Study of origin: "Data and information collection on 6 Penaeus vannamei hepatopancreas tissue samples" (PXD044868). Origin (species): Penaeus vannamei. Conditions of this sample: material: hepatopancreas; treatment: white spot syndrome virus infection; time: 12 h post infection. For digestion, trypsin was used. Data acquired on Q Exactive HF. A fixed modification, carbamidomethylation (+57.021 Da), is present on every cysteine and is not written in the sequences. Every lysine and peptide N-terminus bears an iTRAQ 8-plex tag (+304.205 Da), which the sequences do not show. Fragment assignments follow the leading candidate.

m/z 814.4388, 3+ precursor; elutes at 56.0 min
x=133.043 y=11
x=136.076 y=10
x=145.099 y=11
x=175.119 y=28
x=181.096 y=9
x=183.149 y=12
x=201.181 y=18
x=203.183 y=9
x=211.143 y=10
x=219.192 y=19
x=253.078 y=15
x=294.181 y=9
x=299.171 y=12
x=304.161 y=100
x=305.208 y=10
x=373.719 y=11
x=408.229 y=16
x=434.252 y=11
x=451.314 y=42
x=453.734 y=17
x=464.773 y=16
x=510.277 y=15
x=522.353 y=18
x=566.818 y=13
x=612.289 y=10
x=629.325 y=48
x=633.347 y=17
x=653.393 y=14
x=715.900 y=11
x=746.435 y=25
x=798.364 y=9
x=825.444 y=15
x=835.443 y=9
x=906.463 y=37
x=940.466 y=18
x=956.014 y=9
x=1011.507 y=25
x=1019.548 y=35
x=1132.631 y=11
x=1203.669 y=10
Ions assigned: y1 (451.314) | y2 (522.353) | y3 (653.393) | y5 (825.444) | y6 (940.466) | y7 (1011.507) | b1 (434.252) | b3 (633.347) | b4 (746.435) | b5 (906.463) | b6 (1019.548) | b7 (1132.631) | b8 (1203.669) | internal LAN (299.171) | immonium C(cam) (133.043)
Best match: EQALCILANIADGDMAK (confidence 99%)
Modified residues: only the fixed ones
Chemical formula: C90[13C]14H177N27[15N]2O33S2
Precursor mass error: +1.2 ppm
Intensity explained: 40%
Backbone bonds with an ion: 13 of 16